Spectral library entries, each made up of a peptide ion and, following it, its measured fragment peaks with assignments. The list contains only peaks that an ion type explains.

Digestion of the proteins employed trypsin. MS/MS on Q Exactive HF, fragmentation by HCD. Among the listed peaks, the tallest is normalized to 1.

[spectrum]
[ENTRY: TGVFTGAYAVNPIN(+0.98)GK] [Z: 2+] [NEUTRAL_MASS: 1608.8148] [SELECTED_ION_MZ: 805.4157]
120.082 ... 0.758 imm. F
129.103 ... 0.502 y(1)-18
130.086 ... 0.201 y(1)-17
136.076 ... 0.564 imm. Y
147.114 ... 0.369 y(1)
159.076 ... 0.527 b(2)
186.125 ... 0.157 y(2)-18
187.108 ... 0.130 y(2)-17
204.135 ... 0.317 y(2)
240.136 ... 0.110 b(3)-18
258.144 ... 0.813 b(3)
288.137 ... 0.157 int(FTG-18)
301.152 ... 0.140 y(3)-18
306.147 ... 0.110 int(FTG)
319.163 ... 0.676 y(3)
325.189 ... 0.121 int(NPI)
326.172 ... 0.166 int(PIN(+0.98))
432.245 ... 0.114 y(4)
440.215 ... 0.104 int(NPIN(+0.98))
488.253 ... 0.108 b(5)-18
529.300 ... 1.000 y(5)
563.283 ... 0.123 b(6)
616.307 ... 0.159 b(7)-18
643.343 ... 0.426 y(6)
742.406 ... 0.238 y(7)
779.383 ... 0.131 b(8)-18
813.451 ... 0.365 y(8)
976.511 ... 0.297 y(9)
1104.565 ... 0.481 y(11)
1205.616 ... 0.342 y(12)
1352.690 ... 0.140 y(13)
Assignment confidence: 0.99

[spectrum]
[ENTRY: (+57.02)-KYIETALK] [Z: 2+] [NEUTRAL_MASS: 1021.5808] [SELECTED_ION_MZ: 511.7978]
129.103 ... 0.925 y(1)-18
130.087 ... 0.434 y(1)-17
136.076 ... 0.517 imm. Y
147.114 ... 0.780 y(1)
186.124 ... 0.738 b(1)
260.198 ... 0.265 y(2)
284.126 ... 0.072 int(ETA-18)
302.136 ... 0.121 int(ETA)
321.191 ... 0.081 a(2)
331.235 ... 0.149 y(3)
332.160 ... 0.102 b(2)-17
349.186 ... 0.105 b(2)
406.200 ... 0.071 int(YIE)
415.220 ... 0.157 int(IETA)
432.283 ... 0.249 y(4)
503.286 ... 0.107 precursor-17^2
561.326 ... 0.280 y(5)
674.411 ... 0.649 y(6)
692.359 ... 0.118 b(5)
763.393 ... 0.188 b(6)
837.473 ... 1.000 y(7)
Assignment confidence: 0.85

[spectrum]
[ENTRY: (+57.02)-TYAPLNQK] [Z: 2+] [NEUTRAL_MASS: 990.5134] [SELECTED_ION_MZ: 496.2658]
129.103 ... 0.070 y(1)-18
130.086 ... 0.025 y(1)-17
131.082 ... 0.283 a(1)
136.076 ... 0.165 imm. Y
141.102 ... 0.037 int(AP-28)
147.113 ... 0.063 y(1)
159.077 ... 0.019 b(1)
169.098 ... 0.051 int(AP)
183.149 ... 0.048 int(PL-28)
207.115 ... 0.024 int(YA-28)
211.144 ... 0.053 int(PL)
235.108 ... 0.020 int(YA)
243.108 ... 0.062 int(NQ)
257.161 ... 0.049 y(2)-18
258.145 ... 0.098 y(2)-17
275.172 ... 0.070 y(2)
282.184 ... 0.022 int(APL)
294.145 ... 1.000 a(2)
300.180 ... 0.083 y(5)^2
304.129 ... 0.033 b(2)-18
322.140 ... 0.232 b(2)
325.188 ... 0.113 int(PLN)
372.190 ... 0.094 y(3)-17
389.215 ... 0.254 y(3)
393.177 ... 0.060 b(3)
396.226 ... 0.066 int(APLN)
453.246 ... 0.096 int(PLNQ)
485.272 ... 0.014 y(4)-17
502.299 ... 0.081 y(4)
582.326 ... 0.097 y(5)-17
599.352 ... 0.800 y(5)
653.369 ... 0.089 y(6)-17
670.388 ... 0.652 y(6)
833.451 ... 0.123 y(7)
Assignment confidence: 0.85